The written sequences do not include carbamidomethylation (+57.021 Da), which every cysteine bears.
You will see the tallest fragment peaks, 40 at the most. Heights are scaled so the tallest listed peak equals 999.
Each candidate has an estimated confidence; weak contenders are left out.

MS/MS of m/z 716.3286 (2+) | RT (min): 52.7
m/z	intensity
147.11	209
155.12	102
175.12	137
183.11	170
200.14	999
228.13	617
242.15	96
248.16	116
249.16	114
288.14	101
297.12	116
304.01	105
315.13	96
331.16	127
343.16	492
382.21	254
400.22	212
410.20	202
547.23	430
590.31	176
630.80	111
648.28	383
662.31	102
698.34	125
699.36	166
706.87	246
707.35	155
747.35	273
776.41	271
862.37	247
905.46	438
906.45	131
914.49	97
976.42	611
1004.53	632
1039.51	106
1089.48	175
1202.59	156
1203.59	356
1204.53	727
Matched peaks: y(1) at 175.12, a(2) at 200.14, b(2) at 228.13, b(3) at 343.16, y(4) at 547.23, y(5) at 648.28, y(6) at 747.35, y(7) at 862.37, y(8) at 976.42, y(10) at 1204.53
Proposed sequence: NIDINDVTPN[+0.9840]CR
P(correct): 85%
Lower-ranked matches: nothing close
Chemical formula: C57H94N18O23S | Monoisotopic mass: 1430.6460 Da | Mass error: -2.3 ppm | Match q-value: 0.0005 | Protein match: 26S proteasome regulatory subunit 8 (PSMC5, P62194) | Protein positions: 102-113

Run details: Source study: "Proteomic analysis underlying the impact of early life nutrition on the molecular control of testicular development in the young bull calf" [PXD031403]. The biological source of the sample is Bos taurus. Sample details: material: testes parenchyma. Cleaved with trypsin. Spectra were acquired by HCD fragmentation; the instrument was Q Exactive.